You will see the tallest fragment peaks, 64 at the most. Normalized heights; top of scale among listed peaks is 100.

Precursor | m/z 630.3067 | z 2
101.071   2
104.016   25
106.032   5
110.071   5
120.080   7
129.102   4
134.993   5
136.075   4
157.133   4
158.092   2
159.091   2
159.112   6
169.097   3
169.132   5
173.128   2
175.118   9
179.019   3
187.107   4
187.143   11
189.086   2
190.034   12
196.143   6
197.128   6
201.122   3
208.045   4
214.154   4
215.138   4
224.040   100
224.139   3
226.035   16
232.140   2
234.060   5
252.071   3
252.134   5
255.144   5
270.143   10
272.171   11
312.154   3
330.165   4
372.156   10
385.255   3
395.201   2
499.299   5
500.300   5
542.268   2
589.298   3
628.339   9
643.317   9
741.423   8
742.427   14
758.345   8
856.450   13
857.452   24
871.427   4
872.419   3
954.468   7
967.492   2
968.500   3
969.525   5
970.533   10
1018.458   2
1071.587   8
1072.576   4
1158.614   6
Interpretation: QIM(ox)LDTFYGR (prob. 0.90)
Formula: C56H86N14O17S; Calculated mass: 1258.6016 Da; Precursor error: -2.2 ppm; Share of listed intensity explained: 16%; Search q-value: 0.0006; Neutral mass: 1258.599 Da
Fragment annotation: {"101.071": "a1", "120.080": "immonium F", "136.075": "immonium Y", "158.092": "y1-17", "175.118": "y1", "214.154": "a2", "224.139": "b2-18", "232.140": "y2", "372.156": "b3-17", "395.201": "y3", "542.268": "y4", "643.317": "y5", "758.345": "y6", "871.427": "y7", "954.468": "y8-64", "1018.458": "y8"}
Apparently also in the isolation window: VSTLDLENLPR/2 at m/z 628.85, with b2 187.107, y2 272.171, y3 385.255, y4 499.299, y5 628.339, y6 741.423, y7 856.450

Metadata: Protease for the digest: trypsin. Data acquired on Q Exactive HF.